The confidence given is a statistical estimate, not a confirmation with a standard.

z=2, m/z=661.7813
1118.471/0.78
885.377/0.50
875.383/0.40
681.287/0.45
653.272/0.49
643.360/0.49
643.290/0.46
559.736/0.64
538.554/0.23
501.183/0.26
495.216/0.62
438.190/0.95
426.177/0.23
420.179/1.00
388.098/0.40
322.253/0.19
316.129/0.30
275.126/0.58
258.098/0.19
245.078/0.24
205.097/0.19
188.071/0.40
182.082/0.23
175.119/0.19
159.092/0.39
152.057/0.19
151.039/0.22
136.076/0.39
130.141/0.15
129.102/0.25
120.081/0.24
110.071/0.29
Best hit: HHYPPENNEW (99%)
Chemical formula: C60H75N17O18
Explained intensity: 64%
Backbone bonds with an ion: 5 of 9
Source protein: Trafficking protein particle complex subunit 9 (TRAPPC9, Q96Q05)
Residues: 59-68
Organism: Homo sapiens
Measured neutral mass: 1321.548 Da
Order taken from the database: P4-N7
Marked peaks:
- 205.10: y1
- 885.38: y7
- 275.13: b2
- 438.19: b3
- 875.38: b7
- 495.22: b8++
- 1118.47: b9
- 559.74: b9++
- 316.13: y2-H2O
- 420.18: b3-H2O
- 653.27: parent-NH3++
- 681.29: internal PPENNE
- 110.07: immonium H
- 136.08: immonium Y
- 159.09: immonium W

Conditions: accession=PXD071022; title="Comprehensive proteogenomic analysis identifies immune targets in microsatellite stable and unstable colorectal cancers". Organism(s): Homo sapiens. Conditions of this sample: material: primary tumor tissue (colon); clinical group: colorectal adenocarcinoma; extract: HLA class I peptides (W6/32 immunoprecipitation). Was there a digestion step? No, the peptides were measured without protease treatment. Spectra from Orbitrap Ascend.